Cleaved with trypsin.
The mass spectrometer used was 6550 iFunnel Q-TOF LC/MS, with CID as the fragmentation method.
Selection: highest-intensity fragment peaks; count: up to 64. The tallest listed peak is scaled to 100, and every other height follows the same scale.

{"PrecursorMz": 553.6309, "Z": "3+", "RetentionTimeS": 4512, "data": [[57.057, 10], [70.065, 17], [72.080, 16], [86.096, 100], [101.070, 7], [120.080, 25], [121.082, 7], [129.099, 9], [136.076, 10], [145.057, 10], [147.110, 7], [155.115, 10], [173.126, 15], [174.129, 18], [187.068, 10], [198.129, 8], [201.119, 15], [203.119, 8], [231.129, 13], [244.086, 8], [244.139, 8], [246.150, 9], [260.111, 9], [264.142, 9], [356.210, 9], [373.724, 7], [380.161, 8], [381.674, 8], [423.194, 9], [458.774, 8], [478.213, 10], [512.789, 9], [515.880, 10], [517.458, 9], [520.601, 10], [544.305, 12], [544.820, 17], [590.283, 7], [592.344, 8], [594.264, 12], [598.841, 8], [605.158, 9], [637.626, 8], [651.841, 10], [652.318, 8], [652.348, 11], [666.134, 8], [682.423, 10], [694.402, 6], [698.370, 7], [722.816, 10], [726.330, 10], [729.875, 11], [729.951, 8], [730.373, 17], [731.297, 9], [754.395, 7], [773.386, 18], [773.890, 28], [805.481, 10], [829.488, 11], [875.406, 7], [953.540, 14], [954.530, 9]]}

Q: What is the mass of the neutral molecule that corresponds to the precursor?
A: 1657.871 Da, from (m/z − 1.00728) × 3.

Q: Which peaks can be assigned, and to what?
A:
y1 +K 147.110
y6++ 356.210
y8 +LE 953.540
y9++ +A 512.789
y11++ +DY 651.841
y13++ +GV 729.875
y14++ +S 773.386
b2 +IS 201.119
a2 173.126
Imm-V 72.080
Imm-L/I 86.096
Imm-Y 136.076
y11++ isotope 652.348
y13++ isotope 730.373
y14++ isotope 773.890

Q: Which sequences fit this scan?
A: ISGVDYALESIHNIK
Confidence in the match: 99%

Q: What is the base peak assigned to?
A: Ion: Imm-L/I. m/z: 86.096. Corresponds to the immonium ion of leucine or isoleucine.